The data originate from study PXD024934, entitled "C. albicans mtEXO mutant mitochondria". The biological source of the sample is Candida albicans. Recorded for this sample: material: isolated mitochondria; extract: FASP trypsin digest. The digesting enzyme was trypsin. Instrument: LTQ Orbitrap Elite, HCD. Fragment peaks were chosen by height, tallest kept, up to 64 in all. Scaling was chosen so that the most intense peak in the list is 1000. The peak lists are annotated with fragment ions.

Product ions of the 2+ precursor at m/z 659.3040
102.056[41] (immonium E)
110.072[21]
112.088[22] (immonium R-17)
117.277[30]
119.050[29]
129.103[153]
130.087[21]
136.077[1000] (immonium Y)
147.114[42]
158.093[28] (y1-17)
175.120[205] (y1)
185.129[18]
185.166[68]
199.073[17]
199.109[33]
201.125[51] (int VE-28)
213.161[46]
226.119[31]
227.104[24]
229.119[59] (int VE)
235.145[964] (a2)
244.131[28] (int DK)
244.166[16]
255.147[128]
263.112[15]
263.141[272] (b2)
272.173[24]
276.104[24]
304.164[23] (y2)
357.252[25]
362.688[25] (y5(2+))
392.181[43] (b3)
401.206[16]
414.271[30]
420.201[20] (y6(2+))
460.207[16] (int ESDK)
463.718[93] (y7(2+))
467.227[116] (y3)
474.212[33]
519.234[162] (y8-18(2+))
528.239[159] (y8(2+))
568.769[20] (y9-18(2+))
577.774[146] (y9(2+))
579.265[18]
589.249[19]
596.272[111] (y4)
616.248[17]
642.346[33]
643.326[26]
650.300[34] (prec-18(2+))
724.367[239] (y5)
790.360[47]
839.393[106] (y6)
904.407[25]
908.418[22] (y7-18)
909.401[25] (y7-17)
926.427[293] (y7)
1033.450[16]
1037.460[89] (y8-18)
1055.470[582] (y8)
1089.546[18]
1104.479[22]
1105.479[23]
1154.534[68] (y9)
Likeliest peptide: YVESDKEYER
Confidence in the match: confident
Alternative assignments: n/a
Modifications: none
Chemical formula: C57H84N14O22
Monoisotopic mass: 1316.5885 Da
Precursor mass error: +3.8 ppm
From protein: Uncharacterized protein (CAALFM_C107160CA, A0A1D8PE03)
Protein positions: 43-52
Species: Candida albicans
Observed mass: 1316.593 Da
Cleavage: one end was not made by the enzyme
Residues the ladder does not order: none